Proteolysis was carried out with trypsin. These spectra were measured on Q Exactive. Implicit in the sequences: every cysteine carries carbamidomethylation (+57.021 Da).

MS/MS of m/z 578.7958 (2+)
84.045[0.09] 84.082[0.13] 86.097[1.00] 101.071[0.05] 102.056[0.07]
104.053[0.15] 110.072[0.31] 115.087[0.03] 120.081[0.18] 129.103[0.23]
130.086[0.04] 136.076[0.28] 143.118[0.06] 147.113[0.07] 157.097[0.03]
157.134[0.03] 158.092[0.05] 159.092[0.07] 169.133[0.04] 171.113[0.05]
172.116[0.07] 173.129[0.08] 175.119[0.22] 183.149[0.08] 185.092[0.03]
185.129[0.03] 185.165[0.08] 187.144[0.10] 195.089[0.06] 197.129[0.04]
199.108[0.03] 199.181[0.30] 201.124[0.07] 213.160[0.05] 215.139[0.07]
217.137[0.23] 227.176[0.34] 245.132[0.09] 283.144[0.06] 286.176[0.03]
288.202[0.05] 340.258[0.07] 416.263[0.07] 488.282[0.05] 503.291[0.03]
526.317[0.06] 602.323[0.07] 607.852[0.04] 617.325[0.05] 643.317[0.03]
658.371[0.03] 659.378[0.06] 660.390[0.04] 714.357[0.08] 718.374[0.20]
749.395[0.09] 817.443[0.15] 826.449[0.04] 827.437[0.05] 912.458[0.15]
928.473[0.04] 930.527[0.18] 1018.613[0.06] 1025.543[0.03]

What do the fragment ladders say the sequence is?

The precursor is at m/z 578.7958, its charge is 2+, and its neutral mass is 1155.577 Da.

Start at 19.018 (water plus a proton) and follow the y series from the C-terminus:
y1 175.119: +156.101 = R
y2 288.202: +113.083 = L/I
y 416.263: +128.061 = perhaps Q, or A + G (order unknown)
y 602.323: +186.060 = perhaps W, or A + D, or E + G (order unknown)
y 749.395: +147.072 = F
y 912.458: +163.063 = Y
y 1025.543: +113.085 = L/I
Whole peptide (MH+) minus the last y ion: 131.04 = M

Combined: MLYF(186.060 Da)(128.061 Da)LR. These steps give only the mass of each gap. L is written for L/I.

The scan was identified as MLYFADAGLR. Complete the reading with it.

The gap of 186.060 is AD, calculated 186.064.
The gap of 128.061 is AG, calculated 128.059.
The whole peptide comes to 1155.575 Da, against 1155.577 measured.

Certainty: secure
Fragment ions: [(86.097, "immonium L/I"), (104.053, "immonium M"), (120.081, "immonium F"), (136.076, "immonium Y"), (158.092, "y1-NH3"), (175.119, "y1"), (217.137, "a2"), (245.132, "b2"), (288.202, "y2"), (416.263, "y4"), (602.323, "y6"), (749.395, "y7"), (912.458, "y8"), (1025.543, "y9")]
Probable second peptide in the scan: LLLVTEAEIR, 2+, precursor 578.85. Ions: b2 227.176, b3 340.258, y4 488.282, y5 617.325, y6 718.374, y7 817.443, y8 930.527